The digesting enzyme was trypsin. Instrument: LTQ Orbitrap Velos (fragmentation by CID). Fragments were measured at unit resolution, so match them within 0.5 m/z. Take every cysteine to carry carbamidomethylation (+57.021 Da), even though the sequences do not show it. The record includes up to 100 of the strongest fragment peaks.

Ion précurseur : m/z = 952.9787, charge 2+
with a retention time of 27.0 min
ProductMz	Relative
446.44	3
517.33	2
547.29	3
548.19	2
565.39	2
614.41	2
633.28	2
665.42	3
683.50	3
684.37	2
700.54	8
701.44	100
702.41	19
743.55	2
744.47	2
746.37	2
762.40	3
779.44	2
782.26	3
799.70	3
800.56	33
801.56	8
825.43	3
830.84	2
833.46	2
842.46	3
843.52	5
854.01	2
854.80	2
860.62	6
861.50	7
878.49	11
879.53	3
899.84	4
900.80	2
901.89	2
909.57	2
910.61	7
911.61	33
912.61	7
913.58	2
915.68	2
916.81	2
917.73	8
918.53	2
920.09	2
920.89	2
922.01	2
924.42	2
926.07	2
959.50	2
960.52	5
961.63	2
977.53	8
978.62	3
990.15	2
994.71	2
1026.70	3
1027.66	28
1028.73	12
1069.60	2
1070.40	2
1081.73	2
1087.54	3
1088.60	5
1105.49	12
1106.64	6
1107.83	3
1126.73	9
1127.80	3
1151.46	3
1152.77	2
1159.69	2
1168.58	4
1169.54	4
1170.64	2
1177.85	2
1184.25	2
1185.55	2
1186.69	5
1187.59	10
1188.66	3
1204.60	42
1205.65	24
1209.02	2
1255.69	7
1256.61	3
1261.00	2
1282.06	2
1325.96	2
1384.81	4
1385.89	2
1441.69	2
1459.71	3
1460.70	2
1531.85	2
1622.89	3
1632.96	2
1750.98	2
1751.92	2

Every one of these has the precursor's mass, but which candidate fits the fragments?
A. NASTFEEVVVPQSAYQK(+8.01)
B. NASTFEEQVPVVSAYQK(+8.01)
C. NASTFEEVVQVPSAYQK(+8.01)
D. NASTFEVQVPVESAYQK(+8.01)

C
Ion matches (b and y): 15 for A, 13 for B, 19 for C and 11 for D.

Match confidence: 0.99
Peak labels:
446.44  y3+ +YQK(+8.01)
517.33  y4+ +A
701.44  y6+ +PS
800.56  y7+ +V
1027.66  y9+ +VQ
1126.73  y10+ +V
1255.69  y11+ +E
1384.81  y12+ +E
1531.85  y13+ +F
779.44  b7+
878.49  b8+ +V
977.53  b9+ +V
1105.49  b10+ +Q
1204.60  b11+ +V
1459.71  b14+ +PSA
1622.89  b15+ +Y
683.50  y6-H2O+
910.61  y8-H2O+
911.61  y8-NH3+
762.40  b7-NH3+
861.50  b8-NH3+
959.50  b9-H2O+
960.52  b9-NH3+
1087.54  b10-H2O+
1088.60  b10-NH3+
1186.69  b11-H2O+
1187.59  b11-NH3+
1441.69  b14-H2O+
702.41  y6+ isotope
801.56  y7+ isotope
879.53  b8+ isotope
912.61  y8-NH3+ isotope
961.63  b9-NH3+ isotope
978.62  b9+ isotope
1028.73  y9+ isotope
1106.64  b10+ isotope
1127.80  y10+ isotope
1188.66  b11-NH3+ isotope
1205.65  b11+ isotope
1256.61  y11+ isotope
1385.89  y12+ isotope
1460.70  b14+ isotope